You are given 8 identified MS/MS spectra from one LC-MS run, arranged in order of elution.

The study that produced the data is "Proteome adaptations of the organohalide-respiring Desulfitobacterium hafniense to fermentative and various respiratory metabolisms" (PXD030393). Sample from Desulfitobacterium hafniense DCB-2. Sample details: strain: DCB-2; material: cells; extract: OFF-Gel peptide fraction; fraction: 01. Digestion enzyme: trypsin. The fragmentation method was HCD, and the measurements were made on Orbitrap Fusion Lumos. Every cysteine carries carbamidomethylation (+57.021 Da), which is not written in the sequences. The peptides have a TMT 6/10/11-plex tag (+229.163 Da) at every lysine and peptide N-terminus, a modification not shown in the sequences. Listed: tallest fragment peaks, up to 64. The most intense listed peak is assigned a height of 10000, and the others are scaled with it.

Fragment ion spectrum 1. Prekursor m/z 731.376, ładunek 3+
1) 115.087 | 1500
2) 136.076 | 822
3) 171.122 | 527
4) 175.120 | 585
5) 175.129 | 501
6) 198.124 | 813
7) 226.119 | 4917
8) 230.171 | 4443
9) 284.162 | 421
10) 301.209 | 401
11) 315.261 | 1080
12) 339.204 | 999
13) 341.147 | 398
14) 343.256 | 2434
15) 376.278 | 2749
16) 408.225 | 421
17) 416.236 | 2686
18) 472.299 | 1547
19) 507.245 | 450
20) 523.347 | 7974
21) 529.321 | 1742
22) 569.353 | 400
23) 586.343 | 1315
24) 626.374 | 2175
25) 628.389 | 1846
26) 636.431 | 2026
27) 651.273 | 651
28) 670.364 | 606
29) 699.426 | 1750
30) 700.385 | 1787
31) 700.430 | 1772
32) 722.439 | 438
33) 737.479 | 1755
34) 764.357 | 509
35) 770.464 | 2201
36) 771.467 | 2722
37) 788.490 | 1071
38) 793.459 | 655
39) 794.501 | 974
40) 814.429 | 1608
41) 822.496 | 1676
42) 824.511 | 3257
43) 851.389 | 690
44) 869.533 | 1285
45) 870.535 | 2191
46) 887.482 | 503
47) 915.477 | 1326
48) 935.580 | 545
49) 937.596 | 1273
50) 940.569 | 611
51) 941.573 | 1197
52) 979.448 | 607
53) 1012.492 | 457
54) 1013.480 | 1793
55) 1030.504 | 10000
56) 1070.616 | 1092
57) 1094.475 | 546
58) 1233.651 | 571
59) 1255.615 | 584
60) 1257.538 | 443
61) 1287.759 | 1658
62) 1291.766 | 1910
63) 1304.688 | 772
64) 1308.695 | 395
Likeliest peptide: LPEGPVIYDQSLCVGCR
Posterior probability: 90%
PTMs: only the fixed ones
Bond coverage: 11 of 16
From protein: 4Fe-4S ferredoxin iron-sulfur binding domain protein (Dhaf_4620, B8FXM0)
Residues: 98-114
Protein's organism: Desulfitobacterium hafniense
Neutral mass: 2191.106 Da
Order taken from the database: P2-E3, P5-V6, C13-C16
Peak identities: intact tag at 230.17 | b1 at 343.26 | b4 at 626.37 | b6 at 822.50 | a1 at 315.26 | a6 at 794.50 | immonium Y at 136.08 | y7 at 851.39 | y5 at 651.27 | y8 at 979.45 | y1 at 175.12 | y9 at 1094.48 | b7 at 935.58 | y6 at 764.36 | y10 at 1257.54 | b3 at 569.35

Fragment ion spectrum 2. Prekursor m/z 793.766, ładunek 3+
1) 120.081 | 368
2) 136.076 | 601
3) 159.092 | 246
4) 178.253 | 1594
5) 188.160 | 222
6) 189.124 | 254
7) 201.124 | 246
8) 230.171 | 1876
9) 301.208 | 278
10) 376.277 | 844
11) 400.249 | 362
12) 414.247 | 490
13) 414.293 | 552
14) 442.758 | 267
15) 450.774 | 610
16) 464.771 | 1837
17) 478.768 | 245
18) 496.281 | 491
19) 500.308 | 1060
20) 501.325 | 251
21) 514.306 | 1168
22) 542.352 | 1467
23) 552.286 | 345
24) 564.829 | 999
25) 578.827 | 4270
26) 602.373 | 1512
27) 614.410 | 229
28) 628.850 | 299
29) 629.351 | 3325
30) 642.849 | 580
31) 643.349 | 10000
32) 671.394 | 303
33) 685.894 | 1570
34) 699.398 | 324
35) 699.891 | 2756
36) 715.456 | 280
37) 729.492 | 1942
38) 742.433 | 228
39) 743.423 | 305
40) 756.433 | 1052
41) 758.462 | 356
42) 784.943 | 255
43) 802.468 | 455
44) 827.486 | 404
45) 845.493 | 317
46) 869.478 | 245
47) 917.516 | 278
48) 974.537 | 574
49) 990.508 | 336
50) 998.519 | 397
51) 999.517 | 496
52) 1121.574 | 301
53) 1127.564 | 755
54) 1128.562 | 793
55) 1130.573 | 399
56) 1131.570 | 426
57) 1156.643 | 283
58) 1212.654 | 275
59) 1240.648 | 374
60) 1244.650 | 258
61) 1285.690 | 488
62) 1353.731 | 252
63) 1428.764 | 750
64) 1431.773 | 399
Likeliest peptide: AISLSGSEM[+15.9949]VEISDLPEK
Posterior probability: 90%
PTMs: oxidation on M9
Bond coverage: 12 of 17
From protein: Stage 0 sporulation protein A homolog (Dhaf_0198, B8FZI3)
Residues: 372-389
Protein's organism: Desulfitobacterium hafniense
Neutral mass: 2378.276 Da
Order taken from the database: S5-G6, V10-I12, S13-D14, P16-E17
Peak identities: intact tag at 230.17 | y3 at 602.37 | y1 at 376.28 | b8 at 974.54 | b2 at 414.29 | b11-64 at 1285.69 | b7-18 at 827.49 | b6 at 758.46 | b7 at 845.49 | b9 at 1121.57 | b10-64 at 1156.64 | y4 at 715.46 | y6 at 917.52 | b1 at 301.21 | b3 at 501.33 | b4 at 614.41

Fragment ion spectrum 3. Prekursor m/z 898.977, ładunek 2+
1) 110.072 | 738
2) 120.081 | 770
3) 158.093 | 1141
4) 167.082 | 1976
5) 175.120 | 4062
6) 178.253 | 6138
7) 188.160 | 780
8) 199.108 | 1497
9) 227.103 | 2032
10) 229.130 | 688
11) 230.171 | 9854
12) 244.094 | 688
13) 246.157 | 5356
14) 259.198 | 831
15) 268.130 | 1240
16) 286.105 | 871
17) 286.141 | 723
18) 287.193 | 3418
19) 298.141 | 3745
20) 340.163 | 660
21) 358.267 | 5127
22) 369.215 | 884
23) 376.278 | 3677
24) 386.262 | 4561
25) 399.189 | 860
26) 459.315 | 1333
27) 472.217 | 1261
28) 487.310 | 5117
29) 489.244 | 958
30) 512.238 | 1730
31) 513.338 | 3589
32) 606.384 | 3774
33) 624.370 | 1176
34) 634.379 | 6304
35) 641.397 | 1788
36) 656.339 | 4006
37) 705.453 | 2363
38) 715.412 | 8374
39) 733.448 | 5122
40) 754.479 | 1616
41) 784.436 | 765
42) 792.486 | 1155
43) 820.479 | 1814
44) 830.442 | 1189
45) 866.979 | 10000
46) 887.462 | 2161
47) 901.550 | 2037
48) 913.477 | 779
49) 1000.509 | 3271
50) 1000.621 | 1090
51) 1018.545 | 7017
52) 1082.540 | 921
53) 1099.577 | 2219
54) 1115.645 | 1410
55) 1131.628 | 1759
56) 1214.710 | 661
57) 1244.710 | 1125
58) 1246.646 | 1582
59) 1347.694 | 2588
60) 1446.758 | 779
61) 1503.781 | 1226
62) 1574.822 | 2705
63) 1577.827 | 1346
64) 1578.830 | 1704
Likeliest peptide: GVTFVSM[+15.9949]DLLNEAR
Posterior probability: 99%
PTMs: oxidation on M7
Bond coverage: 11 of 13
From protein: NAD-dependent epimerase/dehydratase (Dhaf_4463, B8FVR4)
Residues: 44-57
Protein's organism: Desulfitobacterium hafniense
Neutral mass: 1795.939 Da
Order taken from the database: N11-E12
Peak identities: prec-64^2 at 866.98 | intact tag at 230.17 | y6 at 715.41 | b8-64 at 1018.55 | b4 at 634.38 | y2 at 246.16 | a2 at 358.27 | b5 at 733.45 | b3 at 487.31 | b2 at 386.26 | y1 at 175.12 | a4 at 606.38 | b1 at 287.19 | y9-64 at 1000.51 | y12-64 at 1347.69 | a5 at 705.45 | y10-64 at 1099.58 | b6 at 820.48 | b9-64 at 1131.63 | y11-64 at 1246.65 | a3 at 459.32 | y4-17 at 472.22 | y7 at 830.44 | a6 at 792.49 | y1-17 at 158.09 | b10-64 at 1244.71 | y4 at 489.24 | b8 at 1082.54 | a1 at 259.20 | y13-64 at 1446.76 | y8-64 at 913.48 | immonium F at 120.08 | y2-17 at 229.13

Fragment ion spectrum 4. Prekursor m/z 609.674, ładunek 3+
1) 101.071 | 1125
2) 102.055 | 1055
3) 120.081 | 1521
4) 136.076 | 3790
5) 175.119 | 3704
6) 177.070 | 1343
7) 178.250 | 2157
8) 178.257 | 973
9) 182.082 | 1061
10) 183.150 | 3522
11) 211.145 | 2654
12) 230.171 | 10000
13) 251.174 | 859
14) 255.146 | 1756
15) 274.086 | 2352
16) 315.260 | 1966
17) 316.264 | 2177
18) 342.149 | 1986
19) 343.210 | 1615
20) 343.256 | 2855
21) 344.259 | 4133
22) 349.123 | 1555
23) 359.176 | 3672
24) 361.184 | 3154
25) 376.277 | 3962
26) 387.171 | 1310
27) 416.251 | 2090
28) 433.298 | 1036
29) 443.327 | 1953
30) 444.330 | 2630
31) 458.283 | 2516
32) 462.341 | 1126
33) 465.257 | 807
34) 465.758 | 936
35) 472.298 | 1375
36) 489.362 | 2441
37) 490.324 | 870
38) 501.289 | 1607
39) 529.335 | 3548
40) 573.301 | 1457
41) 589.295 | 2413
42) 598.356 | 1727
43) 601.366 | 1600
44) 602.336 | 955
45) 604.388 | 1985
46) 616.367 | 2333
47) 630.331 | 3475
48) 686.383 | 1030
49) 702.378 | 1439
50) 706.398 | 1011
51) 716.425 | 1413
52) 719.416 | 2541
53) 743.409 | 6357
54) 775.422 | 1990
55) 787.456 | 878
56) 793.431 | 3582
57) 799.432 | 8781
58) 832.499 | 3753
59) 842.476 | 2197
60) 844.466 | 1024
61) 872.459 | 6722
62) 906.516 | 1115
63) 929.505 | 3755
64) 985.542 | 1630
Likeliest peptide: VGDEIEIVGLTEAPR
Posterior probability: 95%
PTMs: only the fixed ones
Bond coverage: 9 of 14
From protein: Elongation factor Tu (tuf, B8G1W4)
Residues: 244-258
Protein's organism: Desulfitobacterium hafniense
Neutral mass: 1826.000 Da
Order taken from the database: V1-D3, V8-G9, T11-E12, A13-P14
Peak identities: intact tag at 230.17 | b6 at 872.46 | b5 at 743.41 | y1 at 175.12 | b4 at 630.33 | y8 at 842.48 | y2-17 at 255.15 | b7 at 985.54 | y3 at 343.21 | b3 at 501.29 | y5 at 573.30 | immonium E at 102.06 | y6 at 686.38 | a6 at 844.47 | a4 at 602.34

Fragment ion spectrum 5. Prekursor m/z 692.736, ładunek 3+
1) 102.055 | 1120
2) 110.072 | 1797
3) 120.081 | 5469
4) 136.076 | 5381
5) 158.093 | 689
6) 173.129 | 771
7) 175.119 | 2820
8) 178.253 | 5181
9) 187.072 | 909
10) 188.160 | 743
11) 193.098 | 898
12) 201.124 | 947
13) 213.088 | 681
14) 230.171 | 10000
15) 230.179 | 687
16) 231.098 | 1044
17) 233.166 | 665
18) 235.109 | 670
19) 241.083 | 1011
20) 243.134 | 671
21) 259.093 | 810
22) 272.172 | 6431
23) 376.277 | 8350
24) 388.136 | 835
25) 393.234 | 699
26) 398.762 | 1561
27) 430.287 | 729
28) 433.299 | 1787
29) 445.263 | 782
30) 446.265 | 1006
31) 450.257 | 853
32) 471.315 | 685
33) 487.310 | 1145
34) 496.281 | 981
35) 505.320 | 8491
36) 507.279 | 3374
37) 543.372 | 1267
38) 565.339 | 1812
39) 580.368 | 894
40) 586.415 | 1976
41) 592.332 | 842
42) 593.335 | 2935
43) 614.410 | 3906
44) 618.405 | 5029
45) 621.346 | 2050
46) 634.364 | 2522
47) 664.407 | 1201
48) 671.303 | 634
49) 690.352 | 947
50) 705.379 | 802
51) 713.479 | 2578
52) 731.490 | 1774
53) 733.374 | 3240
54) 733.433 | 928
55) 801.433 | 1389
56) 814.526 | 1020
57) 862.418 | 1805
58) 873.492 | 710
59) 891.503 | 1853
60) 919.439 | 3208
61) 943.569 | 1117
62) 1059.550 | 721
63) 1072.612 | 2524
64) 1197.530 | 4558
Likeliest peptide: VTLAVTEEIGTVEEK
Posterior probability: 99%
PTMs: only the fixed ones
Bond coverage: 12 of 14
From protein: Peptidase M56 BlaR1 (Dhaf_3222, B8G1I8)
Residues: 538-552
Protein's organism: Desulfitobacterium hafniense
Neutral mass: 2075.186 Da
Order taken from the database: V1-T2, G10-T11
Peak identities: intact tag at 230.17 | y2 at 505.32 | y1 at 376.28 | b4 at 614.41 | b5 at 713.48 | b8 at 1072.61 | y3 at 634.36 | a4 at 586.42 | y6 at 891.50 | b3 at 543.37 | y2-18 at 487.31 | immonium E at 102.06 | b7 at 943.57 | b6 at 814.53 | y4 at 733.43 | b2 at 430.29 | y6-18 at 873.49

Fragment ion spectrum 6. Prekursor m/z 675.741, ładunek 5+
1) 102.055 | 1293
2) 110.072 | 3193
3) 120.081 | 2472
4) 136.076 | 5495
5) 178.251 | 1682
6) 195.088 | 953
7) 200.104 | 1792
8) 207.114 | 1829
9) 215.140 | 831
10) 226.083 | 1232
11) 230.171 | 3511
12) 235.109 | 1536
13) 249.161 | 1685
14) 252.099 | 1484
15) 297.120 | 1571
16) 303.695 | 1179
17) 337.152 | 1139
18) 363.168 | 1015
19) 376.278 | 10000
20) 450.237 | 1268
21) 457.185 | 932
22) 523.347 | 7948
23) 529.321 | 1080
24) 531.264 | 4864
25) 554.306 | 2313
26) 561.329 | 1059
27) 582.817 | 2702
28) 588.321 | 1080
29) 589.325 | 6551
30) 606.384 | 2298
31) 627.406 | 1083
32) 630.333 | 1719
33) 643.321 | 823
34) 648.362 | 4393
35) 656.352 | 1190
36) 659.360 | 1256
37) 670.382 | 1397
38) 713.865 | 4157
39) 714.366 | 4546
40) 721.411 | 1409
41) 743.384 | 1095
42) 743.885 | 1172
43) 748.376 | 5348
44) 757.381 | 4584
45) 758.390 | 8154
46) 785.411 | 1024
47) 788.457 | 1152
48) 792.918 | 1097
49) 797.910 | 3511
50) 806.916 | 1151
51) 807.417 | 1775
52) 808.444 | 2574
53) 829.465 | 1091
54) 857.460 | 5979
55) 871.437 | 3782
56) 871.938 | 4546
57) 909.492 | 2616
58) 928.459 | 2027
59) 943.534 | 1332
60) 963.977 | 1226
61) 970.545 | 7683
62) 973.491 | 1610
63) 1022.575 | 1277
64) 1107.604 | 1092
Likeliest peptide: GEDVQVLHGFDSVENAQAYLTSDM[+15.9949]FK
Posterior probability: 99%
PTMs: oxidation on M24
Bond coverage: 19 of 25
From protein: DUF1330 domain-containing protein (Dhaf_0517, B8FUT8)
Residues: 48-73
Protein's organism: Desulfitobacterium hafniense
Neutral mass: 3373.669 Da
Order taken from the database: G1-D3, Q17-L20, T21-S22
Peak identities: y1 at 376.28 | b5 at 758.39 | y2 at 523.35 | b7 at 970.55 | b6 at 857.46 | immonium Y at 136.08 | b12-18^2 at 748.38 | b3 at 531.26 | b12^2 at 757.38 | b11^2 M+1 at 714.37 | b14^2 M+1 at 871.94 | b11^2 at 713.87 | b14^2 at 871.44 | intact tag at 230.17 | b13-18^2 at 797.91 | immonium H at 110.07 | b9^2 at 582.82 | y6-64 at 909.49 | y5-64 at 808.44 | immonium F at 120.08 | b8^2 at 554.31 | y3-64 at 606.38 | b15^2 at 928.46 | AY-28 internal at 207.11 | AQ internal at 200.10 | b13^2 M+1 at 807.42 | b4 at 630.33 | y6 at 973.49 | AY internal at 235.11 | y4-64 at 721.41 | y3 at 670.38 | immonium E at 102.06 | y7-64 at 1022.58 | b16^2 at 963.98 | b10^2 at 656.35 | b13^2 at 806.92 | b8 at 1107.60 | a6 at 829.47 | y4 at 785.41 | QAY internal at 363.17 | HG internal at 195.09 | HGFD internal at 457.19 | LT internal at 215.14

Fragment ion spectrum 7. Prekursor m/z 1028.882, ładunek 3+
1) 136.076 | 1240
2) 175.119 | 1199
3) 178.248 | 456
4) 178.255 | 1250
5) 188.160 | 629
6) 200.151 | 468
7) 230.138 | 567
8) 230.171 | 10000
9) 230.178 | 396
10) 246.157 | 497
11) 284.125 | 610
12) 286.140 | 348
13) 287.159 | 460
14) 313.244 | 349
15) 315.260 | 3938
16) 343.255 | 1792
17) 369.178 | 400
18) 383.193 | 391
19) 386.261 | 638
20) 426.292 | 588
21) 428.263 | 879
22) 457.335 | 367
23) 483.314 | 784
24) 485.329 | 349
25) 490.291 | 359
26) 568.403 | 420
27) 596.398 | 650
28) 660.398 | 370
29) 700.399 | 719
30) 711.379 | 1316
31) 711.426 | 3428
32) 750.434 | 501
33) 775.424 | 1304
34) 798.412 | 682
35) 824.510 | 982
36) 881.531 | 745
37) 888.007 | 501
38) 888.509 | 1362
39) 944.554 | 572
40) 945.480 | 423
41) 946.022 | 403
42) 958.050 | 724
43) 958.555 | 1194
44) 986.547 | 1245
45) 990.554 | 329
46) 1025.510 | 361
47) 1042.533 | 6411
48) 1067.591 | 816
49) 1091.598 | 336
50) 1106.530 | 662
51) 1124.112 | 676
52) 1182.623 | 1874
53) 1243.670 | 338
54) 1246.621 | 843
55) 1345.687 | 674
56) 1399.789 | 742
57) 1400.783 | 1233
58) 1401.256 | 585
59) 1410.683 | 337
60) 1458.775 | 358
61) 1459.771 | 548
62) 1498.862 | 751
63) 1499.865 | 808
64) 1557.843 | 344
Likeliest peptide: IM[+15.9949]GLDIGADDYIVKPFSPGEVM[+15.9949]AR
Posterior probability: 90%
PTMs: oxidation on M2 and oxidation on M22
Bond coverage: 9 of 23
From protein: Stage 0 sporulation protein A homolog (Dhaf_2286, B8FSV6)
Residues: 88-111
Protein's organism: Desulfitobacterium hafniense
Neutral mass: 3083.624 Da
Order taken from the database: G3-L4, G7-D10, Y11-K14, P15-M22
Peak identities: intact tag at 230.17 | y10-64 at 1042.53 | a1 at 315.26 | b5-64 at 711.43 | b10-64 at 1182.62 | b1 at 343.26 | b6 at 888.51 | y7-64 at 711.38 | b5 at 775.42 | immonium Y at 136.08 | y11-64 M+1 at 1400.78 | y1 at 175.12 | b6-64 at 824.51 | y4-64 at 428.26 | b10 at 1246.62 | b9-64 at 1067.59 | y12-64 M+1 at 1499.87 | b3-64 at 483.31 | y12-64 at 1498.86 | b7-64 at 881.53 | y11-64 at 1399.79 | y8-64 at 798.41 | b11-64 at 1345.69 | y10 at 1106.53 | b4-64 at 596.40 | PGE internal at 284.13 | b2-64 at 426.29 | b12-64 M+1 at 1459.77 | y2 at 246.16 | y9-64 at 945.48 | PGEV internal at 383.19 | b4 at 660.40 | b2 at 490.29 | b12-64 at 1458.78 | GLD internal at 286.14 | b13-64 at 1557.84

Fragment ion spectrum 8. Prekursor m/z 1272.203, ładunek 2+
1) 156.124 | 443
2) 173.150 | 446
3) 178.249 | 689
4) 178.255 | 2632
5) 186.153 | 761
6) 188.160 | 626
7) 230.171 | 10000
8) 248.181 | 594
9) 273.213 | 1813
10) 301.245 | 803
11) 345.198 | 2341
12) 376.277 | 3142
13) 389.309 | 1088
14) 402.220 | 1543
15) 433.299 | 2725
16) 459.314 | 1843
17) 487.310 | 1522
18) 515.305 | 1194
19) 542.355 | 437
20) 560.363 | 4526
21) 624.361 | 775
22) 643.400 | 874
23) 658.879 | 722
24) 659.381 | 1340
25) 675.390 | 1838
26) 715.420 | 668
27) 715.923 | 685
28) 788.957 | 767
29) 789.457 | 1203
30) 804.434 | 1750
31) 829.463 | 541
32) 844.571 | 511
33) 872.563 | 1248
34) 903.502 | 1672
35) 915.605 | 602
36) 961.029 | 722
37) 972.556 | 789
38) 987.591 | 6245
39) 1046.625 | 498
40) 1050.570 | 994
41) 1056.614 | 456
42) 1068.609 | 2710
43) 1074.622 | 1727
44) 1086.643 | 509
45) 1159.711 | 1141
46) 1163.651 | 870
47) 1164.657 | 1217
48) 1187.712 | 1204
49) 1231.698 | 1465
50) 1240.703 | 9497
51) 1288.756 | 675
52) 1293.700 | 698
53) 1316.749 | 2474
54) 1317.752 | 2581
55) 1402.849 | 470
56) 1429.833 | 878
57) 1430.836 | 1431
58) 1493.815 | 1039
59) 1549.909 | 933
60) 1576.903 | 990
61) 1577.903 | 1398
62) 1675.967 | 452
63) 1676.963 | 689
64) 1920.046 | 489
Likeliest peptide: DGIKDSIELFVEDTM[+15.9949]K
Posterior probability: 99%
PTMs: oxidation on M15
Bond coverage: 13 of 15
From protein: Urocanate reductase (Dhaf_4309, B8FUP4)
Residues: 100-115
Protein's organism: Desulfitobacterium hafniense
Neutral mass: 2542.391 Da
Order taken from the database: E12-D13, T14-M15
Peak identities: intact tag at 230.17 | b5 at 987.59 | y3-64 at 560.36 | y1 at 376.28 | b8 M+1 at 1317.75 | b8 at 1316.75 | b1 at 345.20 | y2-64 at 459.31 | y4-64 at 675.39 | y5-64 at 804.43 | b6 at 1074.62 | y6-64 at 903.50 | b2 at 402.22 | a3 at 487.31 | b9 M+1 at 1430.84 | b10 M+1 at 1577.90 | b4 at 872.56 | y8-64 M+1 at 1164.66 | b7 at 1187.71 | b10^2 M+1 at 789.46 | b3 at 515.31 | a7 at 1159.71 | y7-64 at 1050.57 | b10 at 1576.90 | b9 at 1429.83 | GIKD internal at 643.40 | y8-64 at 1163.65 | y3 at 624.36 | b10^2 at 788.96 | b8^2 at 658.88 | b11 M+1 at 1676.96 | b9^2 M+1 at 715.92 | a8 at 1288.76 | b9^2 at 715.42 | a4 at 844.57 | a6 at 1046.63 | b13 at 1920.05 | b6-18 at 1056.61 | b11 at 1675.97